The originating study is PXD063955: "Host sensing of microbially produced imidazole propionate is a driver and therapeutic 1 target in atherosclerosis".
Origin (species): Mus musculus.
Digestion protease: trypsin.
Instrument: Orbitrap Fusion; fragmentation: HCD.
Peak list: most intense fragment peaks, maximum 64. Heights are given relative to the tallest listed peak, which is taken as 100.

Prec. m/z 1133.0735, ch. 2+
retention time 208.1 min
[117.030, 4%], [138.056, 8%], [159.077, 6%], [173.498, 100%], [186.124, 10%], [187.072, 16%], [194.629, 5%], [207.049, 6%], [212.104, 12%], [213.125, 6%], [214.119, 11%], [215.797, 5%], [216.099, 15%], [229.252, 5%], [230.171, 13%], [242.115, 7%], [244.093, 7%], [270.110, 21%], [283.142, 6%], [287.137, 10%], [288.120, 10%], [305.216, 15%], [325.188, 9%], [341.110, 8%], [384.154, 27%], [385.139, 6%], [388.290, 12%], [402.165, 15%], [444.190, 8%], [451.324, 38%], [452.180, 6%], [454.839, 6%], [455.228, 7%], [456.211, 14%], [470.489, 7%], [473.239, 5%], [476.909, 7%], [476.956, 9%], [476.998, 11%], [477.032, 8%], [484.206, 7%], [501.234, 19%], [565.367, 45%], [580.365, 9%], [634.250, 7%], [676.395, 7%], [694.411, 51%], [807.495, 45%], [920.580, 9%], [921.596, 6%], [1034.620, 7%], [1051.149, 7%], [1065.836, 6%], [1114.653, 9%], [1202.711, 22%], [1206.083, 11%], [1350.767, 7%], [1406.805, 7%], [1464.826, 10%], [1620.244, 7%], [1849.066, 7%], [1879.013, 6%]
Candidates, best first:
* DATNVGDEGGFAPNILENK[+304.2071] (confidence 0.99)
Modified residues: a TMTpro tag on K19
Elemental formula: C91[13C]7H154N24[15N]2O35
Bond coverage: 12 of 18
Protein: Alpha-enolase (Eno1, P17182)
Residues: 203-221
Taxon: Mus musculus
Neutral mass: 2264.132 Da
Ion assignments: 159.077: a(2), 186.124: internal-NV-CO, 187.072: b(2), 212.104: internal-PN, 214.119: internal-NV, 216.099: internal-TN, 244.093: internal-EN, 270.110: b(3)-H2O, 283.142: internal-APN, 287.137: internal-ATN, 288.120: b(3), 305.216: whole tag, 325.188: internal-PNI, 384.154: b(4)-H2O, 385.139: b(4)-NH3, 402.165: b(4), 451.324: y(1), 473.239: a(5), 484.206: b(5)-NH3, 501.234: b(5), 565.367: y(2), 676.395: y(3)-H2O, 694.411: y(3), 807.495: y(4), 920.580: y(5), 1034.620: y(6), 1114.653: y(7)-NH3, 1202.711: y(8), 1406.805: y(10)